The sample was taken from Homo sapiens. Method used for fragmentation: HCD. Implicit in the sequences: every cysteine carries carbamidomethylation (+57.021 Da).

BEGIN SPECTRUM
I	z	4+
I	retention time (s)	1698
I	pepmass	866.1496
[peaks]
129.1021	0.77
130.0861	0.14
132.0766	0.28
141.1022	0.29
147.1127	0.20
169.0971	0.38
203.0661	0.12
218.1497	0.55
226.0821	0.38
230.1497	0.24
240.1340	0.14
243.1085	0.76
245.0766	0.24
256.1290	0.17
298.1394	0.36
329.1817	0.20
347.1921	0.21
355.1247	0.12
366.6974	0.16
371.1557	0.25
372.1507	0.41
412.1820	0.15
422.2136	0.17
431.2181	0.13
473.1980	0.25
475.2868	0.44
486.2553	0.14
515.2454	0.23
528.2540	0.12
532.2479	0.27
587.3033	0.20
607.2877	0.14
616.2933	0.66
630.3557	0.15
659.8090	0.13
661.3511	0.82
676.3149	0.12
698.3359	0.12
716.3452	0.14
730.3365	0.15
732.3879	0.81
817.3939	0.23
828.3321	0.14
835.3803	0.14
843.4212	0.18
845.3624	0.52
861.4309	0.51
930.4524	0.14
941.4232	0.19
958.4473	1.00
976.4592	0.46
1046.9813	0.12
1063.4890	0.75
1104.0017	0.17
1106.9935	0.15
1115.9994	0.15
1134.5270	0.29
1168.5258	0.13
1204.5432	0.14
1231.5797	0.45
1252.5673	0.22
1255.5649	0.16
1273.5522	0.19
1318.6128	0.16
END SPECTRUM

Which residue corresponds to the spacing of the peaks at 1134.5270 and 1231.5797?
Difference 97.0527, in line with proline (P) (residue mass 97.0528).

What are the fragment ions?
y1 147.1127
y2 218.1497
y3 347.1921
y4 475.2868
y6 661.3511
y7 732.3879
y7(2+) 366.6974
y8 861.4309
y8(2+) 431.2181
y9 976.4592
y10 1063.4890
y10(2+) 532.2479
y11 1134.5270
y12 1231.5797
y12(2+) 616.2933
y13 1318.6128
y13(2+) 659.8090
y20(2+) 1046.9813
y21(2+) 1104.0017
y22(2+) 1168.5258
y24(2+) 1252.5673
y24(3+) 835.3803
b2 243.1085
b3 372.1507
b4 473.1980
b6 730.3365
b7 845.3624
b8 958.4473
b9(2+) 528.2540
b20(2+) 1115.9994
y1-18 129.1021
y1-17 130.0861
y3-18 329.1817
y5-17 587.3033
y8-18 843.4212
y8-18(2+) 422.2136
y12-18(2+) 607.2877
b2-17 226.0821
b3-17 355.1247
b7-17 828.3321
b8-17 941.4232
b12-18(2+) 676.3149
b20-18(2+) 1106.9935
a8 930.4524
internal PA-28 141.1022
internal PA 169.0971
internal SD 203.0661
internal TK 230.1497
internal ED 245.0766
internal SPA 256.1290
internal PAE 298.1394
internal PASD 371.1557
internal PAEN 412.1820
internal KEDL 486.2553

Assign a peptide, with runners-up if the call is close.
NQETKEDLPAENGETKTEESPASDEAGEKEAK
Estimated confidence: 99%

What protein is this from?
Non-histone chromosomal protein HMG-14 (HMGN1, P05114), residues 67 to 98.

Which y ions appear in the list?
y1, y2, y3, y4, y6, y7, y8, y9, y10, y11, y12, y13, y20, y21, y22 and y24.